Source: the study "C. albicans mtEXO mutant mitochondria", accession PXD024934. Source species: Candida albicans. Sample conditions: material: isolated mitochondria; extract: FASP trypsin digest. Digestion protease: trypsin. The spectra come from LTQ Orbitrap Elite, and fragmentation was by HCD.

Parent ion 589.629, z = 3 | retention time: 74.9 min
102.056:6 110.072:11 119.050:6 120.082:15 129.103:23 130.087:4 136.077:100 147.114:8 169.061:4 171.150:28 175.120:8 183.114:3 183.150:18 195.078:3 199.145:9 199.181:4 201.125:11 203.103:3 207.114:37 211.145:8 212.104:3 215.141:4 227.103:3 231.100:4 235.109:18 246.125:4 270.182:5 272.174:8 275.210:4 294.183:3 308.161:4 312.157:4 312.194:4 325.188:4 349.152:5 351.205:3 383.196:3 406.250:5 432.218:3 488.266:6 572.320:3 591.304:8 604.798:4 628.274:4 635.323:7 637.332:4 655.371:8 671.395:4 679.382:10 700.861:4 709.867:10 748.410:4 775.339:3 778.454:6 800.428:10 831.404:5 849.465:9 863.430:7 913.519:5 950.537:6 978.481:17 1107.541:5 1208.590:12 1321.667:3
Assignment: YANPLTEETLNDMKK
Match confidence: 99%
Not ruled out: none
Chemical formula: C76H123N19O27S
Calculated mass: 1765.8557 Da
Matched intensity: 55%
Bond coverage: 10 of 14
Source protein: Ferrochelatase (HEM15, Q59U72)
Position in protein: 127-141
Measured neutral mass: 1765.865 Da
Order not fixed by the main ion series: Y1-A2, E7-T9, N11-D12
Labelled peaks: 102.056: imm(E), 129.103: y1-H2O, 130.087: y1-NH3, 136.077: imm(Y), 147.114: y1, 183.150: internal PL-CO, 203.103: internal TE-CO, 207.114: a2, 211.145: internal PL, 212.104: internal NP, 215.141: internal LT, 231.100: internal TE, 235.109: b2, 275.210: y2, 294.183: internal PLT-H2O, 312.194: internal PLT, 325.188: internal NPL, 349.152: b3, 406.250: y3, 604.798: y10++, 635.323: y5, 700.861: y12-H2O++, 709.867: y12++, 748.410: y6, 1107.541: y9, 1208.590: y10, 1321.667: y11